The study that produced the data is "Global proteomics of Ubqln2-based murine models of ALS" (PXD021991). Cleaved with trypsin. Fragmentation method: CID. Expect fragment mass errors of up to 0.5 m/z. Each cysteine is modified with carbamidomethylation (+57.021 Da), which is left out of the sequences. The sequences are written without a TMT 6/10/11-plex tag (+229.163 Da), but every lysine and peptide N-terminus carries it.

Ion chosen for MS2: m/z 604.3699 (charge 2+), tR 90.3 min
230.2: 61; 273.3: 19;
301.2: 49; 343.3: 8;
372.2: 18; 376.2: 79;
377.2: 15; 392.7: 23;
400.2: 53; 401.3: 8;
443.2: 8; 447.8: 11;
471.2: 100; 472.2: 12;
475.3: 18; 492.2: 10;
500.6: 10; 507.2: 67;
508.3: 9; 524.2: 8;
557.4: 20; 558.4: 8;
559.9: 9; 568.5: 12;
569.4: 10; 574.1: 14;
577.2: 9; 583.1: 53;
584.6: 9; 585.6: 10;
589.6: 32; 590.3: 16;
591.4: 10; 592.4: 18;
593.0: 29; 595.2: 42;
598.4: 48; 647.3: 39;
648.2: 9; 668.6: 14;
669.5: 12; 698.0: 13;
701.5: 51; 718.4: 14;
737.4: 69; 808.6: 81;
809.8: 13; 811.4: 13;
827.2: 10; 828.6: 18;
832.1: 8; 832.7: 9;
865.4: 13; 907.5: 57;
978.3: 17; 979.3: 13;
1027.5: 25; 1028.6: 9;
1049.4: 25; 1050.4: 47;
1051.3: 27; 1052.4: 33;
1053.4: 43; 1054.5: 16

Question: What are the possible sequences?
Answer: AVAMVMK (confidence 0.90)

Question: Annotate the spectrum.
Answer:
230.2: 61 unassigned; 273.3: 19 a1;
301.2: 49 b1; 343.3: 8 unassigned;
372.2: 18 a2; 376.2: 79 y1;
377.2: 15 y1 isotope; 392.7: 23 unassigned;
400.2: 53 b2; 401.3: 8 b2 isotope;
443.2: 8 a3; 447.8: 11 unassigned;
471.2: 100 b3; 472.2: 12 b3 isotope;
475.3: 18 unassigned; 492.2: 10 unassigned;
500.6: 10 unassigned; 507.2: 67 y2;
508.3: 9 y2 isotope; 524.2: 8 unassigned;
557.4: 20 unassigned; 558.4: 8 unassigned;
559.9: 9 unassigned; 568.5: 12 unassigned;
569.4: 10 unassigned; 574.1: 14 unassigned;
577.2: 9 unassigned; 583.1: 53 unassigned;
584.6: 9 unassigned; 585.6: 10 unassigned;
589.6: 32 unassigned; 590.3: 16 unassigned;
591.4: 10 unassigned; 592.4: 18 unassigned;
593.0: 29 unassigned; 595.2: 42 parent-H2O++;
598.4: 48 unassigned; 647.3: 39 unassigned;
648.2: 9 unassigned; 668.6: 14 unassigned;
669.5: 12 unassigned; 698.0: 13 unassigned;
701.5: 51 b5; 718.4: 14 unassigned;
737.4: 69 y4; 808.6: 81 y5;
809.8: 13 unassigned; 811.4: 13 unassigned;
827.2: 10 unassigned; 828.6: 18 unassigned;
832.1: 8 unassigned; 832.7: 9 unassigned;
865.4: 13 unassigned; 907.5: 57 y6;
978.3: 17 unassigned; 979.3: 13 unassigned;
1027.5: 25 unassigned; 1028.6: 9 unassigned;
1049.4: 25 unassigned; 1050.4: 47 unassigned;
1051.3: 27 unassigned; 1052.4: 33 unassigned;
1053.4: 43 unassigned; 1054.5: 16 unassigned

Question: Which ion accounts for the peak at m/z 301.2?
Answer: Assignment for m/z 301.2: b1, i.e. the first residue (A), charge 1+.

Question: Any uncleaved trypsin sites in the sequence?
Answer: Zero missed sites.

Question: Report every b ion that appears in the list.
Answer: b1, b2, b3 and b5.